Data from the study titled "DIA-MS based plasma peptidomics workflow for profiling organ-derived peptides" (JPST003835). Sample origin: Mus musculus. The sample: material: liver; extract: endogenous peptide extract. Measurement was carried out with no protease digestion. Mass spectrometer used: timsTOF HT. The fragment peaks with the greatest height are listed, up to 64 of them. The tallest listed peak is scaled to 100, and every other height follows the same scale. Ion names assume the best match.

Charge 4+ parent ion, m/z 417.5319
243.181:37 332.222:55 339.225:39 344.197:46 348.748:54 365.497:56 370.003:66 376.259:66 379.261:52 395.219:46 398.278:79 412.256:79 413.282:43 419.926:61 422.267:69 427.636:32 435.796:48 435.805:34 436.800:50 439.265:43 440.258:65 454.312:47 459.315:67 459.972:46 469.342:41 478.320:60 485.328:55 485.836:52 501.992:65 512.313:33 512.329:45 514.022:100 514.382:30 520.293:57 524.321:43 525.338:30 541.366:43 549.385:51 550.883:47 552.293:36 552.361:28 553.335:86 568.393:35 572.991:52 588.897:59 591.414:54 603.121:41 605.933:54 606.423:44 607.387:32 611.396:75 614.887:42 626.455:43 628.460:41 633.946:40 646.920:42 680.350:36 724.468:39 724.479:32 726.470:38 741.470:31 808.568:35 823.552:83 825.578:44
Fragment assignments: 344.20: b3, 379.26: y6^2, 413.28: p-17^4, 435.80: y7^2, 439.27: b4-18, 440.26: b4-17, 485.33: y8^2, 525.34: b9-17^2, 549.39: y9^2, 552.36: b5-18, 553.34: b5-17, 588.90: b10-18^2, 605.93: y10^2
Matches:
  QSKILKVIRKNIVK (fairly high)
Mods: none; Matched intensity: 21%; Backbone bonds with an ion: 6 of 13; Order not shown by the fragments: Q1-K3, R9-K14